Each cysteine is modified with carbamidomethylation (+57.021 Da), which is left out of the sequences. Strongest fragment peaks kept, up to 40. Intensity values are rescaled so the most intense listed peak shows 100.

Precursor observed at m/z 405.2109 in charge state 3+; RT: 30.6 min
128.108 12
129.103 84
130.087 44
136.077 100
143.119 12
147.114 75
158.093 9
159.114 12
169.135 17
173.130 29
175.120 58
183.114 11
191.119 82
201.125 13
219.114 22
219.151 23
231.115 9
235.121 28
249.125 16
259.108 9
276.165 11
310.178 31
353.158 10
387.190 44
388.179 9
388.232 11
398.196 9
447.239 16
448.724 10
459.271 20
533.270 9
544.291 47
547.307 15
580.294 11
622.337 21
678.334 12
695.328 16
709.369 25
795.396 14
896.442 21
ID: AFVTNHPHYK (confident)
PTMs: none
Monoisotopic mass: 1212.6040 Da
Mass error: +5.7 ppm
Matched intensity: 63%
Bonds covered: 8 of 9
Neutral mass: 1212.611 Da
Ions assigned: 129.103 is y1-H2O | 130.087 is y1-NH3 | 136.077 is imm(Y) | 147.114 is y1 | 173.130 is int. VT-CO | 183.114 is int. VT-H2O | 191.119 is a2 | 201.125 is int. VT | 219.114 is b2 | 235.121 is int. HP | 310.178 is y2 | 353.158 is int. TNH | 447.239 is y3 | 448.724 is y7++ | 533.270 is b5 | 544.291 is y4 | 795.396 is y6 | 896.442 is y7

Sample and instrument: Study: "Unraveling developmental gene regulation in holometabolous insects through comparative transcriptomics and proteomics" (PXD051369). The specimen is from Bombyx mori. Recorded for this sample: material: whole animal; time: egg, freshly laid (white); stage: egg. The enzyme used for digestion was trypsin. The mass spectrometer used was Orbitrap Exploris 480, with HCD as the fragmentation method.